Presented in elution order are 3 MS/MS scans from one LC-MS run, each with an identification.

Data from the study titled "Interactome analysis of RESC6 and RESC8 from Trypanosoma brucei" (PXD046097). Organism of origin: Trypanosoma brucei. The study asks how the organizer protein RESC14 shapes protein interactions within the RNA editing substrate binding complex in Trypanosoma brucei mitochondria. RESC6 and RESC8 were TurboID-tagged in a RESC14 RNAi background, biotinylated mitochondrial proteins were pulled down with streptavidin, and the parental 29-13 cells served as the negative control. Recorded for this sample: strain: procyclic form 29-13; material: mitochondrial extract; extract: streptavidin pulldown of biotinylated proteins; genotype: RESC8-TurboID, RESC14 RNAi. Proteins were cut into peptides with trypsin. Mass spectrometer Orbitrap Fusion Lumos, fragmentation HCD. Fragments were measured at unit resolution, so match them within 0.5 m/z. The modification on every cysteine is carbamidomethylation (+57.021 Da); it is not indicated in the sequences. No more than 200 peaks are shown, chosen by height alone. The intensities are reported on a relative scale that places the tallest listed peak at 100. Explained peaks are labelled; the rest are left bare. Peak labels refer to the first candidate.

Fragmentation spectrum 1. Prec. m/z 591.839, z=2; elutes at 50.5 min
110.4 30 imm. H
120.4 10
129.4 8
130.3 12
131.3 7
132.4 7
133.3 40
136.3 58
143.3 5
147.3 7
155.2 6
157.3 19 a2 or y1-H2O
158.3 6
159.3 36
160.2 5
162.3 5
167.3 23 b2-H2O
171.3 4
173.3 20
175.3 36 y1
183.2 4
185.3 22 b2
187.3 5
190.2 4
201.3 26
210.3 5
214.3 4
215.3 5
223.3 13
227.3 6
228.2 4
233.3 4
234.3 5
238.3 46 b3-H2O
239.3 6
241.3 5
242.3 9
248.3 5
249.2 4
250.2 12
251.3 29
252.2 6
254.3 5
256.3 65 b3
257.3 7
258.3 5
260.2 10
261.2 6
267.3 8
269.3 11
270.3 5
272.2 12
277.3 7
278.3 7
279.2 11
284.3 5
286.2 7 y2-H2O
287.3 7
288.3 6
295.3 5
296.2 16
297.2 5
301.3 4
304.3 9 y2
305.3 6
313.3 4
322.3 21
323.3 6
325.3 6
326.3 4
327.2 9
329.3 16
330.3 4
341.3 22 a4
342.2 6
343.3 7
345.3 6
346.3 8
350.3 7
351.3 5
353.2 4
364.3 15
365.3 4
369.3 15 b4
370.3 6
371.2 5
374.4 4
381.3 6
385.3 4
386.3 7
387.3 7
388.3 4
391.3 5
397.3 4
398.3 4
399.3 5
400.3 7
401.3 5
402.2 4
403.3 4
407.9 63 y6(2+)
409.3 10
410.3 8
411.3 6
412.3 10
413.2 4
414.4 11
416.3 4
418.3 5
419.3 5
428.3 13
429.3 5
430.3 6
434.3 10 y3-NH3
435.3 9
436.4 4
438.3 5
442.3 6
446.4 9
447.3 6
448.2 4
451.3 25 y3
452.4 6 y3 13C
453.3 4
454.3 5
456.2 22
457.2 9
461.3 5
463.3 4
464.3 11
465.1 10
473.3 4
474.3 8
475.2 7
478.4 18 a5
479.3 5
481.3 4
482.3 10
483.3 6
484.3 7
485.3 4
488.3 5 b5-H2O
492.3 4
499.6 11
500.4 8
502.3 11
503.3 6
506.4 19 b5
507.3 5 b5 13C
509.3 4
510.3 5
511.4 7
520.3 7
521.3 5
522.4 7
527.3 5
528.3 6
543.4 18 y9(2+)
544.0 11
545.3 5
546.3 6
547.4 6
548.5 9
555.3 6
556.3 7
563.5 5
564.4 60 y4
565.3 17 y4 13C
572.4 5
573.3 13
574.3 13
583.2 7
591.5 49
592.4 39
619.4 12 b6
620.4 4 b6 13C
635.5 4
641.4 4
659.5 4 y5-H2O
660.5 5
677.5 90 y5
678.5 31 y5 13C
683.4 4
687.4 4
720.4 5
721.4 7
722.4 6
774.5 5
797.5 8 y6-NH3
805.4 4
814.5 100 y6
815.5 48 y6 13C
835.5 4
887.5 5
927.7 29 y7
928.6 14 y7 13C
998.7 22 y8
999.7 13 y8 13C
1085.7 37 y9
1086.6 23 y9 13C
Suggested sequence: PSALHLIFER
Confidence in the match: confident
Elemental formula: C55H87N15O14
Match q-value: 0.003
Protein's organism: Trypanosoma brucei

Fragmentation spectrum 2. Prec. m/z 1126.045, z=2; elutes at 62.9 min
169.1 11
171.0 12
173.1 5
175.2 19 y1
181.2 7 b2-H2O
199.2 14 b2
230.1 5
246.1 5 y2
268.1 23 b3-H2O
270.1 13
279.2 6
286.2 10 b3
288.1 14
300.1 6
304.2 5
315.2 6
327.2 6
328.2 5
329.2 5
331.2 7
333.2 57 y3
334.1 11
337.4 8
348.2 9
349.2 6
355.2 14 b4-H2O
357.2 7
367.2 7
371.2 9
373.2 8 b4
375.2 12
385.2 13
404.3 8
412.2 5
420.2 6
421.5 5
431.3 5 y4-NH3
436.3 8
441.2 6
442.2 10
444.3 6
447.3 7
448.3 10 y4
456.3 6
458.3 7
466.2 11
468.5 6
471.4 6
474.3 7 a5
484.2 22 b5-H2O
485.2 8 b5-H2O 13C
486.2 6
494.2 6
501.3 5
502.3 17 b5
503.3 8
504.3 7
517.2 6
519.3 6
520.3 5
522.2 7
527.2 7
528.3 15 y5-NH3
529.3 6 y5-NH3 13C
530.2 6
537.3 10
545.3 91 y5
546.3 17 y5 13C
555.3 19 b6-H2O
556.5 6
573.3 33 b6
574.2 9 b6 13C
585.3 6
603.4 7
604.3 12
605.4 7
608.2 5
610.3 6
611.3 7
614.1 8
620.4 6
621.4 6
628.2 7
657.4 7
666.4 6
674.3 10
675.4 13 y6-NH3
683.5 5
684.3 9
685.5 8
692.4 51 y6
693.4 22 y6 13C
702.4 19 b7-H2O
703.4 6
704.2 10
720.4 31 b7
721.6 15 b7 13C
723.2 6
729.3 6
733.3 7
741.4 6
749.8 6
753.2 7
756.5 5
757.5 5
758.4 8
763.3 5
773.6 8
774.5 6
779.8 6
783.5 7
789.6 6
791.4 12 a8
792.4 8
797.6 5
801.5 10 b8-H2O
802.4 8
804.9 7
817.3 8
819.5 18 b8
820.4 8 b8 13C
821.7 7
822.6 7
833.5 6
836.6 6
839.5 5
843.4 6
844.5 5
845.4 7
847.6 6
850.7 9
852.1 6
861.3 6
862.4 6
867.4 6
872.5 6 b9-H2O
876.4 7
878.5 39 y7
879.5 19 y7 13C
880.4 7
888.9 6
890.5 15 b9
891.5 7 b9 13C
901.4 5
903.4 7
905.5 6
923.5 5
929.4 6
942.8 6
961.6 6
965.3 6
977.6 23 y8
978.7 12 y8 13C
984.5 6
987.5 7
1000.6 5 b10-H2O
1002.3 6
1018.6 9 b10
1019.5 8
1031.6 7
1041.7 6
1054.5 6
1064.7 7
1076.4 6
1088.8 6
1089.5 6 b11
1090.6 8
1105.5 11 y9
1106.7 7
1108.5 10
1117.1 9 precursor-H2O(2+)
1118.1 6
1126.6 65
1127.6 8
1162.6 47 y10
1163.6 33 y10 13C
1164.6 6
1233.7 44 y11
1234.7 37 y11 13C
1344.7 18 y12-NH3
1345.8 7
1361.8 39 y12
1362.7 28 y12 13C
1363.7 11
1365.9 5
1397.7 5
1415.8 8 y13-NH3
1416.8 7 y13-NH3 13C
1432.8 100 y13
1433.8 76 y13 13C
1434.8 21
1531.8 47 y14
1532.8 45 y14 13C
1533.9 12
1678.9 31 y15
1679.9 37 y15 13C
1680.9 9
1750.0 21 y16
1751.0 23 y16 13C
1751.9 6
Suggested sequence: PTSSEAFVAQAGQVWFPDSAR
Confidence in the match: confident
Elemental formula: C101H147N27O32
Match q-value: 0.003
Protein's organism: Trypanosoma brucei

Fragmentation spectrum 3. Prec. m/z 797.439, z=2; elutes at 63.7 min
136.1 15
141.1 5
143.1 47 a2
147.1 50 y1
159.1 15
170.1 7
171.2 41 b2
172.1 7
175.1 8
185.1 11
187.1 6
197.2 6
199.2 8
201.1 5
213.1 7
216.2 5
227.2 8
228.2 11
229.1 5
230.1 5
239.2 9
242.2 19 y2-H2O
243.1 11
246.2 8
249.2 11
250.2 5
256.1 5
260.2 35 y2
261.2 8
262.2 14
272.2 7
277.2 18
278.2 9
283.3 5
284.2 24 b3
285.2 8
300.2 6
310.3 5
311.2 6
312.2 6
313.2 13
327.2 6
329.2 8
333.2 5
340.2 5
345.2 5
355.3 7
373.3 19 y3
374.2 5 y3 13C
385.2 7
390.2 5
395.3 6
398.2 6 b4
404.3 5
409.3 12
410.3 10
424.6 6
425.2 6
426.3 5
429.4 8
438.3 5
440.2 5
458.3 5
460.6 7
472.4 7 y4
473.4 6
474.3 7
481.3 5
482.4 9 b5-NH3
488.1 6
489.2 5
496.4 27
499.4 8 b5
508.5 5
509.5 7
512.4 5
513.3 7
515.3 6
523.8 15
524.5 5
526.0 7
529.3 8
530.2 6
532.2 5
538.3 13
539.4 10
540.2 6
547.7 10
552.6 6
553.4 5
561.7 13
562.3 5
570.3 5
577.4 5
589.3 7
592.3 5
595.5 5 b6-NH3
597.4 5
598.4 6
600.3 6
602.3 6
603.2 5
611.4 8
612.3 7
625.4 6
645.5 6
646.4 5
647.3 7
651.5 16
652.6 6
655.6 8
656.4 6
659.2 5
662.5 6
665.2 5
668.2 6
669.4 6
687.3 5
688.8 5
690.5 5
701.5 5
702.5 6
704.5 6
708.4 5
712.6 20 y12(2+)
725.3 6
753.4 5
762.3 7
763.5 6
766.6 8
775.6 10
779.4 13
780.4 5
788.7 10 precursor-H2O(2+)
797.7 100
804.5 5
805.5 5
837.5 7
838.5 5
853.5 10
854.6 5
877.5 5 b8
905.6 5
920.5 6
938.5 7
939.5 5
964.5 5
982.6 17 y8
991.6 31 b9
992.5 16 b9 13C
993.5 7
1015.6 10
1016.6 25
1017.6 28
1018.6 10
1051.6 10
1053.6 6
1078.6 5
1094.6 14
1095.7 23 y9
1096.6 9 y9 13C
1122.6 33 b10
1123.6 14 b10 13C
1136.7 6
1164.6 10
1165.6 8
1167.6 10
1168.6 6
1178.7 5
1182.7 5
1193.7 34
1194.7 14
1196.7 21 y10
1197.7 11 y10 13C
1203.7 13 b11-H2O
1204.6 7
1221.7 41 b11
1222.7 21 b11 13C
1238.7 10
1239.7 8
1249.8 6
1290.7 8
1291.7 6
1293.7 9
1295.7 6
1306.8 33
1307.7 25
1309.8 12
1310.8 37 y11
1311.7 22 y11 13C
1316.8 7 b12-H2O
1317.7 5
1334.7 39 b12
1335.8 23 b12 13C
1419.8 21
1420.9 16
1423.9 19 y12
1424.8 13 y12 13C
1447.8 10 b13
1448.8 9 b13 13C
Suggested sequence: AVLNTLENNMVLLK and a sodium ion in place of a proton (+21.982 Da), position not fixed by the fragments
Confidence in the match: fairly confident
Protein's organism: Trypanosoma brucei